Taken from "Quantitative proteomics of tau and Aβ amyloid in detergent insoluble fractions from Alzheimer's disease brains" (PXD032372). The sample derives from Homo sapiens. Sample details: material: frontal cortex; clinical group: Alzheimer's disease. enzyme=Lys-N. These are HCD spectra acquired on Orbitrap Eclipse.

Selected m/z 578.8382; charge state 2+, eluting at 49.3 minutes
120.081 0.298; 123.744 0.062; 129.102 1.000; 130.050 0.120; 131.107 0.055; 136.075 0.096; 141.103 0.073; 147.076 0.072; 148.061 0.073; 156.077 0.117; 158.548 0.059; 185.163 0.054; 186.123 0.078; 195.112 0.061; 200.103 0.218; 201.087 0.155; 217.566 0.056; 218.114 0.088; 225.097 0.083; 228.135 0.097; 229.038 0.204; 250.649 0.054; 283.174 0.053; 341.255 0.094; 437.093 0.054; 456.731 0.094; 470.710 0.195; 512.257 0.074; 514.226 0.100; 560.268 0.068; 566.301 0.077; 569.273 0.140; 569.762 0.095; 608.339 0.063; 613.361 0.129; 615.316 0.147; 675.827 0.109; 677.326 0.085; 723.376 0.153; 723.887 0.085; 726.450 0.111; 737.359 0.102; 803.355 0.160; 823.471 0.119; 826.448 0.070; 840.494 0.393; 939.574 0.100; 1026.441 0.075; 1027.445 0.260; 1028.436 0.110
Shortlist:
1. KVLTGNLNVQA	0.99
Modifications: none | Calculated monoisotopic mass: 1155.6612 Da | Error: +0.6 ppm | Intensity explained: 22% | Bond coverage: 5 of 10 | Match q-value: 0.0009 | Protein: BTB/POZ domain-containing protein 8 (BTBD8, Q5XKL5) | Neutral mass: 1155.662 Da | Order not fixed by the main ion series: K1-L3, T4-N6, Q10-A11
Interpreted peaks: 200.103 is y2-H2O | 201.087 is y2-NH3 | 218.114 is y2 | 341.255 is b3 | 613.361 is b6 | 726.450 is b7 | 823.471 is b8-NH3 | 840.494 is b8 | 939.574 is b9